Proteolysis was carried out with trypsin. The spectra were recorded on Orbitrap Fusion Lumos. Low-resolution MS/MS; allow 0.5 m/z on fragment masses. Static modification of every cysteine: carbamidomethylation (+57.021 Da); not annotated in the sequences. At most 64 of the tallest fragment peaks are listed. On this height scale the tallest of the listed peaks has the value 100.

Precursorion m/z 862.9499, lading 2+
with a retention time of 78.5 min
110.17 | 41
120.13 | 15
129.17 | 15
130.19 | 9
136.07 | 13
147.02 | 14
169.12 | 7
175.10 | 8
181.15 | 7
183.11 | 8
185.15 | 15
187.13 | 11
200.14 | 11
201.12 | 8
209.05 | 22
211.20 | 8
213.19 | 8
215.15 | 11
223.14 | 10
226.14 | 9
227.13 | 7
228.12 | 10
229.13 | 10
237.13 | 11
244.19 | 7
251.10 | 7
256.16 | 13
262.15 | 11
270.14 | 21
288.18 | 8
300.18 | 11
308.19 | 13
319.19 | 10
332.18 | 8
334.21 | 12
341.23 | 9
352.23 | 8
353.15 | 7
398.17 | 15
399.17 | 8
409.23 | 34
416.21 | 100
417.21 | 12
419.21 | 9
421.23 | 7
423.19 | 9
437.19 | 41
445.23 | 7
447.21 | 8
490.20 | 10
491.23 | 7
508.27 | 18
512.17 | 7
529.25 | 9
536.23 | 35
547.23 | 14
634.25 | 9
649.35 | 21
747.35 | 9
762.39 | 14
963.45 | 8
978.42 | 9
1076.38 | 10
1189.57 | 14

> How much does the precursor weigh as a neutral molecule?
1723.885 Da [(m/z − 1.00728) × 2].

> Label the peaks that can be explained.
ion	m/z
y4	416.21
b4	437.19
immonium H	110.17
b5	536.23
a4	409.23
b6	649.35
a5	508.27
y1-18	129.17
y4-18	398.17
y5	547.23
y11	1189.57
y1	147.02
b7	762.39
y4 isotope	417.21
y2	262.15
b3	300.18
y3	319.19
y10	1076.38
b2	229.13
y6	634.25
y7	747.35
b9	978.42
b4-18	419.21
y5-18	529.25
y9	963.45
b2-18	211.20
y2-18	244.19

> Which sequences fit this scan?
LDAHVLITDLSMPGDK
Estimated confidence: 99%

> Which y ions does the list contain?
y1, y2, y3, y4, y5, y6, y7, y9, y10 and y11.